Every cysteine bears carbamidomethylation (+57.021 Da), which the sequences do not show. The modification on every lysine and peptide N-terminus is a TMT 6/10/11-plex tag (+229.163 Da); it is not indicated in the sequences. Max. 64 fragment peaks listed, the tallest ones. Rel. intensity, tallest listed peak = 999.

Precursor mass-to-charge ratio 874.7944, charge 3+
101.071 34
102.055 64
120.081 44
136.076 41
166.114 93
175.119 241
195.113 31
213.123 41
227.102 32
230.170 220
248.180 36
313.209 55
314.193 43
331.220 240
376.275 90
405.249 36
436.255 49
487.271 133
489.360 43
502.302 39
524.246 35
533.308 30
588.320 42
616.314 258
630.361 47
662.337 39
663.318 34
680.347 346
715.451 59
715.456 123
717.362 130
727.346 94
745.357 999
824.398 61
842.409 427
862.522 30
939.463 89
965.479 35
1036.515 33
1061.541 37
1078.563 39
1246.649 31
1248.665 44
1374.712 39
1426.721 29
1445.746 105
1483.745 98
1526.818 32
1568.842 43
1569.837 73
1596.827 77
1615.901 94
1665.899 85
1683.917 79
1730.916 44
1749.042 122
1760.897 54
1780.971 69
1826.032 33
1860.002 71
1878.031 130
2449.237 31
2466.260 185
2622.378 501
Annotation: 101.071 immonium Q, 102.055 immonium E, 120.081 immonium F, 166.114 y2^2, 175.119 y1, 195.113 int(PP), 227.102 int(EP), 230.170 tag ion, 313.209 y2-H2O, 314.193 y2-NH3, 331.220 y2, 405.249 int(PPPL), 436.255 int(PPLQ), 487.271 b3, 502.302 int(PPPPL), 533.308 int(PPPLQ), 588.320 a4, 616.314 b4, 630.361 int(PPPPLQ), 662.337 y5-H2O, 663.318 y5-NH3, 680.347 y5, 717.362 a5, 727.346 b5-H2O, 745.357 b5, 824.398 b6-H2O, 842.409 b6, 939.463 b7, 965.479 y8, 1036.515 b8, 1061.541 y9-NH3, 1078.563 y9, 1246.649 b10, 1248.665 y11, 1374.712 b11, 1445.746 b12, 1526.818 b13-H2O, 1568.842 y14-H2O, 1569.837 y14-NH3, 1665.899 y15-H2O, 1683.917 y15, 1780.971 y16, 1860.002 y17-H2O, 1878.031 y17, 2622.378 parent
Match: GAEEEPPPPLQAVLVADSFDRR
Reliability: 0.99
Precursor error: -1.5 ppm
Explained intensity: 81%
Bond coverage: 14 of 21
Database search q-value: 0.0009
Protein's organism: Homo sapiens
Precursor neutral mass: 2621.361 Da
Residues the ladder does not order: G1-E3, P9-L10, V15-D17, S18-D20

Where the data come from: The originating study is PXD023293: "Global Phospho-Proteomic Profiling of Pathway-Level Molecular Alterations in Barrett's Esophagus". The specimen is from Homo sapiens. The sample: material: esophageal biopsy; multiplexed: Barrett's esophagus, paired adjacent normal and non-Barrett's control biopsies. Proteins were proteolysed with trypsin. Instrument used: Q Exactive HF-X. Fragment m/z values are singly charged equivalents where a charge could be assigned, and as recorded otherwise.